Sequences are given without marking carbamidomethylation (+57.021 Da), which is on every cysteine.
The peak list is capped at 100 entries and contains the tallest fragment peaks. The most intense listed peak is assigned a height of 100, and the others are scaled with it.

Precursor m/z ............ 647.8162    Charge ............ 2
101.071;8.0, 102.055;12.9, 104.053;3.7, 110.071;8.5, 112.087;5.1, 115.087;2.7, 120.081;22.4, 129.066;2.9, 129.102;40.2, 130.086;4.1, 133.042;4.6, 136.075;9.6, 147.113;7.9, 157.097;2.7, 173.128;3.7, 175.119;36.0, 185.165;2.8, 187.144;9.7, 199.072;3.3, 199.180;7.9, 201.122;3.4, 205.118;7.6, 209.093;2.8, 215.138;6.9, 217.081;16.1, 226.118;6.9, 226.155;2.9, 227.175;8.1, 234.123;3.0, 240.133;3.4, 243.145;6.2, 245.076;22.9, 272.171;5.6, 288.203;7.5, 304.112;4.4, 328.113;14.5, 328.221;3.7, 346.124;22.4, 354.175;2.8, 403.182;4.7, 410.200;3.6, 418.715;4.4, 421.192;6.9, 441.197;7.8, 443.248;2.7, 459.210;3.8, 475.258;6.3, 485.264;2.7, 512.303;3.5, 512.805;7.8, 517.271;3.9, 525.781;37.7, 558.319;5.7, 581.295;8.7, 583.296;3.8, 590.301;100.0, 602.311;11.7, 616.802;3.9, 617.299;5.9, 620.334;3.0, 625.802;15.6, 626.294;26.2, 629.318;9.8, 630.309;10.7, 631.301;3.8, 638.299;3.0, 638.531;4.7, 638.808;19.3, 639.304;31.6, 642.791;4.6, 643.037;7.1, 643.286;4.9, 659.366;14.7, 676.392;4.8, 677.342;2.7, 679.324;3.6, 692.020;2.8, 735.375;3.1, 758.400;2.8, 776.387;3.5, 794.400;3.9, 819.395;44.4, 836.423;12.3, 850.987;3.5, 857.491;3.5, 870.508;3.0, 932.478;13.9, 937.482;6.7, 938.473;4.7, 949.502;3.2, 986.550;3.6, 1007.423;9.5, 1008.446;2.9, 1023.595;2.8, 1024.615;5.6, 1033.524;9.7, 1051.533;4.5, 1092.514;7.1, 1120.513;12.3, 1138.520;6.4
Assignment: DETICTMRLR, very strong, 99%
Mods: only the fixed ones
Mass error: +0.7 ppm
Share of listed intensity explained: 57%
Backbone bonds with an ion: 7 of 9
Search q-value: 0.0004
Specificity: one end was not made by the enzyme
Annotation: y9++ at 590.301; y6-NH3 at 819.395; y8++ at 525.781; y1 at 175.119; precursor-NH3++ at 639.304; b2 at 245.076; b3 at 346.124; precursor-H2O++ at 638.808; a2 at 217.081; y5-NH3 at 659.366; b3-H2O at 328.113; y7-NH3 at 932.478; imm E at 102.055; b9 at 1120.513; y6 at 836.423; y8-NH3 at 1033.524; internal-TI-CO at 187.144; b8 at 1007.423; y9-H2O++ at 581.295; b4-H2O at 441.197; y2 at 288.203; a9 at 1092.514; internal-TI at 215.138; y7++ at 475.258; y4-NH3 at 558.319; imm R-NH3 at 112.087; y5 at 676.392; imm C(cam) at 133.042; y6++ at 418.715; y8-NH3++ at 517.271; b4 at 459.210; imm M at 104.053; y6-NH3++ at 410.200; y7 at 949.502

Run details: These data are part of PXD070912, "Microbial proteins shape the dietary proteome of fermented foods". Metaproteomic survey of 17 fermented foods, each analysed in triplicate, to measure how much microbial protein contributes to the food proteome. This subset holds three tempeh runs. Recorded for this sample: material: tempeh; extract: SDS lysate, S-Trap tryptic peptides. Protease: trypsin. Setup: Orbitrap Exploris 480, HCD.